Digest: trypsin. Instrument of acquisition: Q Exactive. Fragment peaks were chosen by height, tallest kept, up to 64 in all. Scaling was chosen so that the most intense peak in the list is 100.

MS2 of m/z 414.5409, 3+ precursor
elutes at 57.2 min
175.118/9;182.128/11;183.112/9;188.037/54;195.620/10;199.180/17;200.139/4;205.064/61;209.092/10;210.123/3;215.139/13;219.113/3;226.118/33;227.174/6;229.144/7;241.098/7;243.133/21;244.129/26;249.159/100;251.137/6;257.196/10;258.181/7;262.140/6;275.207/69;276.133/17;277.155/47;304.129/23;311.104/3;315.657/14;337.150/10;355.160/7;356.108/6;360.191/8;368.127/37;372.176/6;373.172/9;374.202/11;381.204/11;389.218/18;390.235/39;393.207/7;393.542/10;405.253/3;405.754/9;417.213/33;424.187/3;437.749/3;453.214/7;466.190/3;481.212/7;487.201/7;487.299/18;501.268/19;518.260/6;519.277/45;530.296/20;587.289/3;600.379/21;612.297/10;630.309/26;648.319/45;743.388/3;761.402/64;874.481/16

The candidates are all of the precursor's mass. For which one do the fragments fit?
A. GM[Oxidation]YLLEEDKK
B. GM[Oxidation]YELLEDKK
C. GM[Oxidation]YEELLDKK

Selected: A, GM[Oxidation]YLLEEDKK.

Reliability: 99%
Peak assignments: internal YL-CO at 249.159 | y2 at 275.207 | y6 at 761.402 | b2 at 205.064 | internal YL at 277.155 | y5 at 648.319 | y4 at 519.277 | y3 at 390.235 | b3 at 368.127 | b4-CH4SO at 417.213 | internal DK at 244.129 | y5-H2O at 630.309 | b3-CH4SO at 304.129 | internal LE at 243.133 | b5-CH4SO at 530.296 | y4-H2O at 501.268 | internal LL-CO at 199.180 | y7 at 874.481 | y5-H2O²⁺ at 315.657 | internal LE-CO at 215.139 | y6²⁺ at 381.204 | y2-H2O at 257.196 | y3²⁺ at 195.620 | prec-CH4SO³⁺ M+1 at 393.542 | internal EDK at 373.172 | prec-CH4SO³⁺ at 393.207 | a4 at 453.214 | b4 at 481.212 | y2-NH3 at 258.181 | internal EDK-H2O at 355.160 | internal LEED at 487.201 | internal LL at 227.174 | internal LEE at 372.176 | y4-H2O²⁺ at 251.137 | internal M[Oxidation]YL at 424.187 | y6-H2O at 743.388 | internal M[Oxidation]Y at 311.104 | y7²⁺ at 437.749